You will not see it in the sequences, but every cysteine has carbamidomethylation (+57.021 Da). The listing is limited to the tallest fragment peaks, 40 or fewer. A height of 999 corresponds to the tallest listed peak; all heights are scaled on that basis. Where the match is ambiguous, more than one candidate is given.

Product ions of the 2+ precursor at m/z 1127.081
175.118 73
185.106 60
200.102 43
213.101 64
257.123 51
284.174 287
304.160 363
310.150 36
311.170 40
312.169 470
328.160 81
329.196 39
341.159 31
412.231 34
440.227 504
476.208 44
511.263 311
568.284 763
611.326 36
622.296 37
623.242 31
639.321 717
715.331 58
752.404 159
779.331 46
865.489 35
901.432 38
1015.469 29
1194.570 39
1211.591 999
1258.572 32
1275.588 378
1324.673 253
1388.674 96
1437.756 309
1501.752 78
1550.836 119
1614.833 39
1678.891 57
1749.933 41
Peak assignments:
| m/z | ion |
|---|---|
| 175.12 | y1 |
| 304.16 | y2 |
| 476.21 | y4 |
| 623.24 | y5 |
| 779.33 | y7 |
| 1275.59 | y12 |
| 1388.67 | y13 |
| 1501.75 | y14 |
| 1614.83 | y15 |
| 312.17 | b2 |
| 440.23 | b3 |
| 511.26 | b4 |
| 568.28 | b5 |
| 639.32 | b6 |
| 752.40 | b7 |
| 865.49 | b8 |
| 715.33 | y7-64 |
| 901.43 | y9-64 |
| 1015.47 | y10-64 |
| 1211.59 | y12-64 |
| 1258.57 | y12-17 |
| 1324.67 | y13-64 |
| 1437.76 | y14-64 |
| 1550.84 | y15-64 |
| 1749.93 | y18-64 |
| 622.30 | b6-17 |
| 284.17 | a2 |
| 412.23 | a3 |
| 611.33 | a6 |
| 200.10 | internal-QA |
| 257.12 | internal-QAG |
| 311.17 | internal-PVN |
| 328.16 | internal-QAGA |
ID: (+26.02)-VWQAGAILLPVNSVGVM(+15.99)GDER, probability 90%
Monoisotopic mass: 2252.1623 Da
Source protein: GMP synthase [glutamine-hydrolyzing] (guaA, A5FHB4)
Protein's organism: Flavobacterium johnsoniae
Stretches of unproven order: V1-W2, P10-V14, G15-V16, G18-D19

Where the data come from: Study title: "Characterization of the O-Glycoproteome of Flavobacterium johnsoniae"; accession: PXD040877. The sample derives from Flavobacterium johnsoniae UW101. The digest was prepared with trypsin. Tandem mass spectra were obtained on Orbitrap Fusion Lumos.